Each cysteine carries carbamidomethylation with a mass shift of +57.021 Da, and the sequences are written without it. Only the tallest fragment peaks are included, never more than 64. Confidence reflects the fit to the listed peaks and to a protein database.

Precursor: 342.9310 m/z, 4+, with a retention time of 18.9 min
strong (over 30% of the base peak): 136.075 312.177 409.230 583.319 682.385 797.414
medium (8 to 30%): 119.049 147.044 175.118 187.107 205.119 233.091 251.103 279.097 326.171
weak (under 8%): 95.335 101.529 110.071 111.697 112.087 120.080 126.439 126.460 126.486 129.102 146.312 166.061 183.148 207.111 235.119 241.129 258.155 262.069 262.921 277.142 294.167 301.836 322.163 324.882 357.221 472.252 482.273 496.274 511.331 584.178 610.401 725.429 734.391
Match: YDVTRPIDPHR
Confidence in the match: 0.99
Chemical formula: C60H93N19O18
Calculated monoisotopic mass: 1367.6946 Da
Intensity explained: 58%
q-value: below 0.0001
Taxon: Sordaria macrospora
Residues the ladder does not order: Y1-D2, T4-R5, P6-D8
Marked peaks: y1 (175.118), y2 (312.177), y3 (409.230), y3(2+) (205.119), y6 (734.391), y8(2+) (496.274), b2 (279.097), y2-18 (294.167), a2 (251.103), int. PH (235.119), int. TR (258.155), int. PID (326.171), int. VTR (357.221), int. DVTR (472.252), int. RPID (482.273), imm. H (110.071), imm. R-17 (112.087), imm. Y (136.075)

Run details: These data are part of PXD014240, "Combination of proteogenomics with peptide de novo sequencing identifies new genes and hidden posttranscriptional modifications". The sample material stems from Sordaria macrospora. enzyme=trypsin.